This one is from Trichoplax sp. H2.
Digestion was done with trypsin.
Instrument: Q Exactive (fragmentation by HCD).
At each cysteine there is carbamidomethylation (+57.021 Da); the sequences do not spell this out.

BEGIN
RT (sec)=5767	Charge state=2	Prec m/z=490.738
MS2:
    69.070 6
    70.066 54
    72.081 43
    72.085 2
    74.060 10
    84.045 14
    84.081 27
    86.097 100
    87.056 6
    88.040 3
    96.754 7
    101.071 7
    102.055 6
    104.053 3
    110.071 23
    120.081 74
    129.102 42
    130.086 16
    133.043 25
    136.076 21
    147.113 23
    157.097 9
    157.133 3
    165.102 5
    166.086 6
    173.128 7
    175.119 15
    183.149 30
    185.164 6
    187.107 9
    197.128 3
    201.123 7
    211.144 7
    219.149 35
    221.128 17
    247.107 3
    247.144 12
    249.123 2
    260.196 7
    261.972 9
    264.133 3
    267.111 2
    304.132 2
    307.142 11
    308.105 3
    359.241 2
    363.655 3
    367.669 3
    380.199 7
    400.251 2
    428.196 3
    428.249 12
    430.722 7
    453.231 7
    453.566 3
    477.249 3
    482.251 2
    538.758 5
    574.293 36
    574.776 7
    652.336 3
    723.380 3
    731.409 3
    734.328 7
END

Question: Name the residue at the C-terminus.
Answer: Residue: lysine (K).

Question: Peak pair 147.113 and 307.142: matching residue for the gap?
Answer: Difference 160.029, in line with cysteine (C) with carbamidomethylation (residue mass 160.031).

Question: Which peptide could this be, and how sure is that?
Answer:
1) VFCPGICK	almost certain

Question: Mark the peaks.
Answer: imm(P) 70.066; imm(V) 72.081; imm(K-17) 84.081; imm(L/I) 86.097; imm(F) 120.081; y1-18 129.102; y1-17 130.086; imm(C(cam)) 133.043; y1 147.113; a2 219.149; b2 247.144; y2 307.142; int FC 308.105; y6^2+ 367.669; int CPGI 428.196; y4 477.249; y6 734.328